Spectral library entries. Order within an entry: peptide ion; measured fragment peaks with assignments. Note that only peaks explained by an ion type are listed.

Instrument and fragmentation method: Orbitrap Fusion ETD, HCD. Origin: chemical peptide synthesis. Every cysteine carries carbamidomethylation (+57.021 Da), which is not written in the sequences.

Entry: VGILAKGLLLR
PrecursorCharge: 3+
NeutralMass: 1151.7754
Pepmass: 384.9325
mz: [129.102, 143.118, 158.092, 171.113, 175.118, 199.180, 200.139, 227.175, 271.178, 284.197, 341.736, 350.248, 401.288, 442.310, 527.360, 571.393, 699.485, 770.523, 883.606]
rel_int: [75, 34, 7, 19, 48, 24, 17, 17, 19, 28, 10, 19, 10, 36, 45, 100, 48, 62, 18]
assignment: ["a2", "internal GI-CO", "y1-NH3", "internal GI", "y1", "internal IL-CO", "internal AK", "internal IL", "y2-NH3", "internal GIL", "y6-NH3²⁺", "y6²⁺", "y3", "y8²⁺", "y10²⁺", "y5", "y6", "y7", "y8"]
Match confidence: 99%

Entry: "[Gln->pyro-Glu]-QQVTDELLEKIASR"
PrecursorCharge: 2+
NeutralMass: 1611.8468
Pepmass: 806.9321
mz: [175.119, 240.098, 311.173, 333.188, 339.168, 440.215, 446.270, 529.816, 574.365, 637.850, 638.355, 684.284, 703.406, 798.409, 816.502, 929.585, 1173.653, 1274.704]
rel_int: [20, 27, 24, 73, 24, 32, 32, 100, 41, 26, 38, 69, 96, 25, 99, 41, 36, 21]
assignment: ["y1", "b2", "a3", "y3", "b3", "b4", "y4", "y9²⁺", "y5", "y11²⁺", "y11²⁺+i", "b6", "y6", "parent-NH3²⁺", "y7", "y8", "y10", "y11"]
Match confidence: 99%

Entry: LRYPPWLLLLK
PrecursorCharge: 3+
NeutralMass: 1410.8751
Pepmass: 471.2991
mz: [129.102, 130.086, 147.113, 199.180, 217.133, 227.175, 260.198, 265.658, 270.191, 284.139, 314.182, 340.259, 373.279, 407.224, 433.255, 486.367, 599.449, 813.436]
rel_int: [23, 11, 19, 20, 56, 45, 18, 58, 18, 13, 16, 20, 21, 13, 100, 53, 65, 48]
assignment: ["y1-H2O", "y1-NH3", "y1", "internal LL-CO", "b3²⁺", "internal LL", "y2", "b4²⁺", "b2", "internal PW", "b5²⁺", "internal LLL", "y3", "b6²⁺", "b3", "y4", "y5", "b6"]
Match confidence: 99%